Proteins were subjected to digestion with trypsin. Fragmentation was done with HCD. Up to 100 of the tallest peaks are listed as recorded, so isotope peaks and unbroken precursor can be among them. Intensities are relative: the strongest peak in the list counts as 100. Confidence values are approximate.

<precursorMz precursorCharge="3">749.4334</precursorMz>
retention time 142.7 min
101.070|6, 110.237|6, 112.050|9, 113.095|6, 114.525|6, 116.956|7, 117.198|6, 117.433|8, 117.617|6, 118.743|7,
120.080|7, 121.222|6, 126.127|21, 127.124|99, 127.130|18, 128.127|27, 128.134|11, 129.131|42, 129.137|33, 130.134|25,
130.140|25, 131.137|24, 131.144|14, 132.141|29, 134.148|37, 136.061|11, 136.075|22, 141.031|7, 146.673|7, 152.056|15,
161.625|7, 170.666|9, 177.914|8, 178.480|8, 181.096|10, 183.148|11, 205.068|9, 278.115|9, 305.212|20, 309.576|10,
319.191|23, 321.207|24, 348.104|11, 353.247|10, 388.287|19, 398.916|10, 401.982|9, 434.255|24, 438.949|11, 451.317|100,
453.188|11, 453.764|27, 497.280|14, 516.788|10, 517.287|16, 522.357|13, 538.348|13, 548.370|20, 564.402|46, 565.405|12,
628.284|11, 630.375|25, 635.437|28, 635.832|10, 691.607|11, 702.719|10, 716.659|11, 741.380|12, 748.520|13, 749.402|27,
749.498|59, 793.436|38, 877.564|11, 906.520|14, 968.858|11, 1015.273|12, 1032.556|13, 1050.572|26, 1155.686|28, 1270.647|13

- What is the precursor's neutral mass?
  A neutral mass of 2245.278 Da follows from (m/z − 1.00728) × 3.

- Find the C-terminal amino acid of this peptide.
  Lysine (K)

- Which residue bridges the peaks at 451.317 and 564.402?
  Difference 113.085, in line with leucine or isoleucine (L/I) (residue mass 113.084).

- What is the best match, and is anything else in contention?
  [TMTpro]-EPVYLSGYGVELAIK[TMTpro] (prob. 0.99)

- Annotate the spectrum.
  tag reporter (126.13); tag reporter (127.12); tag reporter (127.13); tag reporter (128.13); tag reporter (128.13); tag reporter (129.13); tag reporter (129.14); tag reporter (130.13); tag reporter (130.14); tag reporter (131.14); tag reporter (131.14); tag reporter (132.14); tag reporter (134.15); immonium Y (136.08); intact tag (305.21); b1 (434.26); y1 (451.32); y2 (564.40); y2 M+1 (565.41); b3 (630.38); y3 (635.44); b4 (793.44); y5 (877.56); b5 (906.52); b7-H2O (1032.56); b7 (1050.57); b9 (1270.65)

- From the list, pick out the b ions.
  b1, b3, b4, b5, b7 and b9.